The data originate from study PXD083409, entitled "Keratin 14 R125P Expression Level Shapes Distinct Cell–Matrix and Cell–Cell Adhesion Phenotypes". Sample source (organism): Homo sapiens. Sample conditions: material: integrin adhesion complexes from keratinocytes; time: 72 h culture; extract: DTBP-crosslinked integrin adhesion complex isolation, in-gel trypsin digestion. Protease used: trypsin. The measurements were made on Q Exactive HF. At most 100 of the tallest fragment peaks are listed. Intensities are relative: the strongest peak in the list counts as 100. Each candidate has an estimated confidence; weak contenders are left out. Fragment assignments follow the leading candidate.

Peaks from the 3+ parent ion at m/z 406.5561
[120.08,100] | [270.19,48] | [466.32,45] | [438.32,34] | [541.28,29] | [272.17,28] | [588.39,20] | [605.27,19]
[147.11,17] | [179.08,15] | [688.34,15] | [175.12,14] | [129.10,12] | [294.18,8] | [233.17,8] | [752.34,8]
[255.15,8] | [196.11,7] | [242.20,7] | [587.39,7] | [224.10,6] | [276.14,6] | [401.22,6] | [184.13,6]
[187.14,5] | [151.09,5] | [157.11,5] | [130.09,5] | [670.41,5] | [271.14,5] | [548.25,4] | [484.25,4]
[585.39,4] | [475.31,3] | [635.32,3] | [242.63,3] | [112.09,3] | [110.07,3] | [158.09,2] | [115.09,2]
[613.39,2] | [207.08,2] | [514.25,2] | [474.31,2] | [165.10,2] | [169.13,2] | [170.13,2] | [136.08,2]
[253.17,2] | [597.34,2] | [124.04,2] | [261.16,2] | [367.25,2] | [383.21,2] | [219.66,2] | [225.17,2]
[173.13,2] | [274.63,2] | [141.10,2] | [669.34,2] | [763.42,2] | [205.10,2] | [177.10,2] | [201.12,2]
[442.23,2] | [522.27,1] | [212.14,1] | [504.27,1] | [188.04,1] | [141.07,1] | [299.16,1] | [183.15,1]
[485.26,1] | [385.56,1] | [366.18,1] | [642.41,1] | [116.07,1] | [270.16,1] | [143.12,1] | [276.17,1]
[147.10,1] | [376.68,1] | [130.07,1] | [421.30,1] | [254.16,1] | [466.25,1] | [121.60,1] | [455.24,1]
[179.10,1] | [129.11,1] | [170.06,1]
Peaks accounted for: y1 175.12, y2 272.17, y3 401.22, y4 548.25, y4++ 274.63, y5 605.27, y6 752.34, y6++ 376.68, b2 270.19, b3 367.25, b3++ 184.13, b4 466.32, b5 613.39, b6 670.41, y1-H2O 157.11, y1-NH3 158.09, y2-H2O 254.16, y2-NH3 255.15, y3-H2O 383.21, y4-CH4SO 484.25, y4-CH4SO++ 242.63, y5-CH4SO 541.28, y6-CH4SO 688.34, b2-NH3 253.17, a1 129.11, a2 242.20, a4 438.32, a5 585.39, a6 642.41, internal FG-CO 177.10, internal FG 205.10, Imm-R-NH3 112.09, Imm-F 120.08
Candidate: RLPVFGM[Oxidation]EPR - confident
Calculated monoisotopic mass: 1216.6387 Da
Precursor mass error: +6.4 ppm
Explained intensity: 67%
Backbone bonds with an ion: 8 of 9
Species: Homo sapiens
Measured neutral mass: 1216.646 Da
Residues the ladder does not order: R1-L2